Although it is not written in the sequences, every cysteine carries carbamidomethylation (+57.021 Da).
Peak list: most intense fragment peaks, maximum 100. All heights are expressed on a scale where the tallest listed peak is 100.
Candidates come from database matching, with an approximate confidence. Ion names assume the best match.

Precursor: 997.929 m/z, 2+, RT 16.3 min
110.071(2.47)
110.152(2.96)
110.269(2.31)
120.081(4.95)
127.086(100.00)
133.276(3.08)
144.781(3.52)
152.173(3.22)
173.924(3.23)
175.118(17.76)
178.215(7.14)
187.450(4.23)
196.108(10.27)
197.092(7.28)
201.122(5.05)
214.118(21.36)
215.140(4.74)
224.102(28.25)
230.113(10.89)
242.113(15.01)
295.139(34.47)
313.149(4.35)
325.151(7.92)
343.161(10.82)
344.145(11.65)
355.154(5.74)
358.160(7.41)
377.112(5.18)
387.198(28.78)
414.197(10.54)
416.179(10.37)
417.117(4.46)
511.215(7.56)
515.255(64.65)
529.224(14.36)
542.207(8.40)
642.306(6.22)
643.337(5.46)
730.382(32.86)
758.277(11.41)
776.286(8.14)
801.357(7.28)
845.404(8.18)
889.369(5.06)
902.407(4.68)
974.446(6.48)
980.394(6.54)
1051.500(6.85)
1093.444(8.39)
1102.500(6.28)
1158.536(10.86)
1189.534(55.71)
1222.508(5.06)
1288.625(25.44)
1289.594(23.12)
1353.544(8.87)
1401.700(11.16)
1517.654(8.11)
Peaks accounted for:
m/z 175.118: y1
m/z 387.198: y3
m/z 1222.508: y10
m/z 1353.544: y11
m/z 343.161: b3
m/z 414.197: b4
m/z 529.224: b5
m/z 642.306: b6
m/z 801.357: y7-64
m/z 1517.654: y13-64
m/z 197.092: b2-18
m/z 325.151: b3-18
m/z 511.215: b5-18
Top hit: [Acetyl]-ATQADLMELDM[Oxidation]AMEPDR
ID confidence: 0.50
Runners-up: [Acetyl]-ATQADLMELDMAM[Oxidation]EPDR, 0.45
The peaks do not settle the modification site.

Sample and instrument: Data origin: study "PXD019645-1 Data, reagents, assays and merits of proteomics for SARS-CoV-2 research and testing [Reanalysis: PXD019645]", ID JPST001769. Proteins were proteolysed with trypsin. The data come from Orbitrap Fusion Lumos.